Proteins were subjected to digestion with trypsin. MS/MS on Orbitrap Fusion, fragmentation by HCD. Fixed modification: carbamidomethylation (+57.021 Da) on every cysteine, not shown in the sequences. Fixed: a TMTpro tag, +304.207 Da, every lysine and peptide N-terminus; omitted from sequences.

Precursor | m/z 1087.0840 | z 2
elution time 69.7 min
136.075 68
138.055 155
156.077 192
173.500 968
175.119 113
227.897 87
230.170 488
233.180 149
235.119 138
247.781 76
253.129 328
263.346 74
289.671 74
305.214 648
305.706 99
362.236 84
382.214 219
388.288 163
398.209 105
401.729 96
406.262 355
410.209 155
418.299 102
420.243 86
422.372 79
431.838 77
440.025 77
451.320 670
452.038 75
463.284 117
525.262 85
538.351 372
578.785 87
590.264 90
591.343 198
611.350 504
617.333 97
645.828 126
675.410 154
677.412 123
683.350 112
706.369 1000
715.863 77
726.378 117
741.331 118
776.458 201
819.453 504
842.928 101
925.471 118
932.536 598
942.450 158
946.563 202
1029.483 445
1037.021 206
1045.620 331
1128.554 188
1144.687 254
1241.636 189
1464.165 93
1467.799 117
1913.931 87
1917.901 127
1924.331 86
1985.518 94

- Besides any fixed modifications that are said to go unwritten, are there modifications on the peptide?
  None to report.

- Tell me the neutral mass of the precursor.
  It is 2172.153 Da, since (m/z − 1.00728) × 2 gives that value.

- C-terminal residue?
  Lysine (K).

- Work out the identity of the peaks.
  706.369 is b4 | 451.320 is y1 | 305.214 is whole tag | 932.536 is b6 | 819.453 is b5 | 611.350 is y2 | 1029.483 is y6 | 406.262 is b1 | 1045.620 is b7 | 1144.687 is b8 | 591.343 is b3 | 1241.636 is y8 | 1128.554 is y7 | 942.450 is y5 | 463.284 is b2 | 1467.799 is y10 | 726.378 is y3

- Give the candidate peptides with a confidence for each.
  TGQDLLLVSSEDCK
Assignment confidence: very high

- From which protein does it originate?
  Protein FAM234A (Fam234a, Q5M7W6), residues 338 to 351; the same sequence is also encoded elsewhere (other genes: 1).

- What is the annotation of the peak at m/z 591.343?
  The signal at m/z 591.343 is annotated b3: the first 3 residues (TGQ), charge 1+.

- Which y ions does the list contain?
  y1, y2, y3, y5, y6, y7, y8 and y10.

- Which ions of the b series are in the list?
  b1, b2, b3, b4, b5, b6, b7 and b8.